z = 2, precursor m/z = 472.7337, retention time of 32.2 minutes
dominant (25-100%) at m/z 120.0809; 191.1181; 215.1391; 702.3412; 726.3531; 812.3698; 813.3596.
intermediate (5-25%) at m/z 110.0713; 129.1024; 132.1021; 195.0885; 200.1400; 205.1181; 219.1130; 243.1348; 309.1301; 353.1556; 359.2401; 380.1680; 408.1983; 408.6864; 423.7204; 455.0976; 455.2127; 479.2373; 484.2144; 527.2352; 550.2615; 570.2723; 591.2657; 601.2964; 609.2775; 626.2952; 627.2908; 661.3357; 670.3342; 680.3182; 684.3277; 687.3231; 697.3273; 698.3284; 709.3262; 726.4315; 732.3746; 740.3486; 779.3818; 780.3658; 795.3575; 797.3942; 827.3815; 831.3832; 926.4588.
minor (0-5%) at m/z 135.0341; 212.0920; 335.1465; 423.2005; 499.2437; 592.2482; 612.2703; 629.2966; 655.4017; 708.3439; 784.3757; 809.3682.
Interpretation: FANGHVNSV - 99%
Calculated mass: 943.4512 Da; Precursor mass error: +1.8 ppm; Cleavages seen: 5 of 8; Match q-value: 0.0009; Protein match: Bromodomain adjacent to zinc finger domain protein 1A (BAZ1A, Q9NRL2); Species: Homo sapiens; Precursor neutral mass: 943.453 Da
What each peak is: 120.0809 -> immonium F, 191.1181 -> a2, 726.3531 -> y7, 797.3942 -> y8, 110.0713 -> immonium H, 309.1301 -> NGH internal, 408.1983 -> NGHV internal, 709.3262 -> y7-NH3, 205.1181 -> y2, 780.3658 -> y8-NH3, 740.3486 -> b7, 219.1130 -> b2, 609.2775 -> b6-NH3, 827.3815 -> b8, 527.2352 -> b5, 380.1680 -> ANGH internal, 779.3818 -> y8-H2O, 195.0885 -> GH internal, 499.2437 -> a5, 708.3439 -> y7-H2O, 809.3682 -> b8-H2O

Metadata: Organism of origin: Homo sapiens. The sample: material: primary tumor tissue (large intestine); clinical group: colorectal adenocarcinoma; extract: HLA class I peptides (W6/32 immunoprecipitation). Measurement was carried out with no protease digestion. The instrument was Orbitrap Ascend.